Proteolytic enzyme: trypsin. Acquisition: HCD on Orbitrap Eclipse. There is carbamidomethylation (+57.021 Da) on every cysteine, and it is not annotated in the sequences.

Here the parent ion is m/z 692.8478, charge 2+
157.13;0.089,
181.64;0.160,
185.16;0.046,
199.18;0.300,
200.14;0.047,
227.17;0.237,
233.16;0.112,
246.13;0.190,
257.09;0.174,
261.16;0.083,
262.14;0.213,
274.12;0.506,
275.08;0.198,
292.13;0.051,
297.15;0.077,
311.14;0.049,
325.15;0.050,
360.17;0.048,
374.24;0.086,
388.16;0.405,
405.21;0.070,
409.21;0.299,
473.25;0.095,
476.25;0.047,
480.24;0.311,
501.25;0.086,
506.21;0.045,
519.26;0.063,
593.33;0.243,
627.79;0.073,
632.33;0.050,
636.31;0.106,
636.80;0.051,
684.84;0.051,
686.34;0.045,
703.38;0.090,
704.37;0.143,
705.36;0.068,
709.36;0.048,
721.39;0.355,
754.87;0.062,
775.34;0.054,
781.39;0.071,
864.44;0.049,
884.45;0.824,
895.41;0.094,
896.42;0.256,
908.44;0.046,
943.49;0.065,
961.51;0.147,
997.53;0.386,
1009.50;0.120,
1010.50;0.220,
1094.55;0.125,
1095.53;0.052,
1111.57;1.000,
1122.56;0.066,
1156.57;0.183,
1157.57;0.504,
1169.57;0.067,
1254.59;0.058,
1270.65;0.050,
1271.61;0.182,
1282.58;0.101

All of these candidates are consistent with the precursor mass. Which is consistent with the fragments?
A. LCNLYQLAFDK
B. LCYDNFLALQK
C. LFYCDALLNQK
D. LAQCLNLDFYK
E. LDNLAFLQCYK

LCNLYQLAFDK, labeled A.

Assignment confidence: 0.99
Peak assignments: 262.14: y2 +DK; 409.21: y3 +F; 480.24: y4 +A; 593.33: y5 +L; 721.39: y6 +Q; 884.45: y7 +Y; 997.53: y8 +L; 1111.57: y9 +N; 1271.61: y10 +C; 636.31: y10 2+; 274.12: b2 +LC; 388.16: b3 +N; 501.25: b4 +L; 703.38: y6-H2O; 704.37: y6-NH3; 1094.55: y9-NH3; 1254.59: y10-NH3; 627.79: y10-NH3 2+; 775.34: b6-NH3; 246.13: a2; 360.17: a3; 473.25: a4; 275.08: int(CN); 292.13: int(YQ); 405.21: int(LYQ); 476.25: int(YQLA); 519.26: int(NLYQ)